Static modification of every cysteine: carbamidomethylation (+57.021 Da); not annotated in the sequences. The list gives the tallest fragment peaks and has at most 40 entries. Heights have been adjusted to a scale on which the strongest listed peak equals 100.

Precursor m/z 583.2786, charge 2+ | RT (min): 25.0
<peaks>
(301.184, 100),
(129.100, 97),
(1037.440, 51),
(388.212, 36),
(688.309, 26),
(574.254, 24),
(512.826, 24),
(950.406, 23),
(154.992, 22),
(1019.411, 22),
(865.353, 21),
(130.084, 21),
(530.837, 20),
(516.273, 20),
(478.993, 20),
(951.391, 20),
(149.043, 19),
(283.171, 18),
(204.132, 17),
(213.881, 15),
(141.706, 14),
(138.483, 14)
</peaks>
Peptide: KSDFGDGASPGK
Confidence: 99%
Next best: none found
Mods: none
Elemental formula: C49H76N14O19
Calculated mass: 1164.5411 Da
Precursor error: +1.3 ppm
Share of listed intensity explained: 74%
Bond coverage: 8 of 11
Annotation:
y1-H2O 129.100
y1-NH3 130.084
y2 204.132
y3-H2O 283.171
y3 301.184
y4 388.212
y6 516.273
precursor-H2O++ 574.254
y8 688.309
b9 865.353
y10 950.406
b11 1019.411
y11 1037.440

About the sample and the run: The study identifies Nicotiana benthamiana proteins that bind RNA fragments or signal sequences involved in selective small-RNA accumulation. RNA baits were used to trap interacting proteins, which were then identified by LC-MS/MS. The sample: organism: Nicotiana benthamiana. The proteins were cleaved with trypsin. MS2 spectra: HCD, acquired on Orbitrap Exploris 480.